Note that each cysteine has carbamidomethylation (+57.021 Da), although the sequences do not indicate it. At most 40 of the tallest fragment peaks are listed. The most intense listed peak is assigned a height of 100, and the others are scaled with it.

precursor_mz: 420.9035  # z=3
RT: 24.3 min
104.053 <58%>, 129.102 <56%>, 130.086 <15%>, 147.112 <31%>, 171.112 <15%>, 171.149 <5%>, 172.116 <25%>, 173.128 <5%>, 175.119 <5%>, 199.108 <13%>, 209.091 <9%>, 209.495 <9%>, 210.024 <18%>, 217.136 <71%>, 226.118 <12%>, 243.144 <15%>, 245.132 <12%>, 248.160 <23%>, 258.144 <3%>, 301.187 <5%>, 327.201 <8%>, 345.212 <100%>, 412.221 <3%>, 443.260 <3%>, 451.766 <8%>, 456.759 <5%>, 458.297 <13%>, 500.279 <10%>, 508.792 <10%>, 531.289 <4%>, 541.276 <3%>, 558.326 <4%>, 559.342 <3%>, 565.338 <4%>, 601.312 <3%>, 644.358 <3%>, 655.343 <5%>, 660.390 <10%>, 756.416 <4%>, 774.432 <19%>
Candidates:
- MINKNTTIPTK (0.99)
Modifications: none; Monoisotopic mass: 1259.6908 Da; Error: -1.7 ppm; Bonds covered: 10 of 10; Residues whose order the peaks leave open: none
Peak assignments:
y1 147.112
y2 248.160
y3 345.212
y4 458.297
y5 559.342
y6 660.390
y7 774.432
y8^2 451.766
y9^2 508.792
y10^2 565.338
b2 245.132
b5 601.312
y1-H2O 129.102
y1-NH3 130.086
y3-H2O 327.201
y7-H2O 756.416
y8-NH3^2 443.260
y9-NH3^2 500.279
a2 217.136
internal PT-CO 171.112
internal PT 199.108
internal NK 243.144
imm M 104.053

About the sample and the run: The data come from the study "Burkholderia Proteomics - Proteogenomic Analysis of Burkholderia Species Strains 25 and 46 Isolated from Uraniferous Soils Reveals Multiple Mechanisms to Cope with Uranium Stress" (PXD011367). The sample originates from Burkholderia sp. H5.7(2011). Conditions of this sample: strain: SRS-46; genome: SAMN08567954; material: cells; treatment: untreated (no uranium); dose: 0 µM uranium; time: 1 day; medium: 4 M medium with 0.04% yeast extract. Peptides were produced with trypsin as the protease. Note that the instrument was Q Exactive.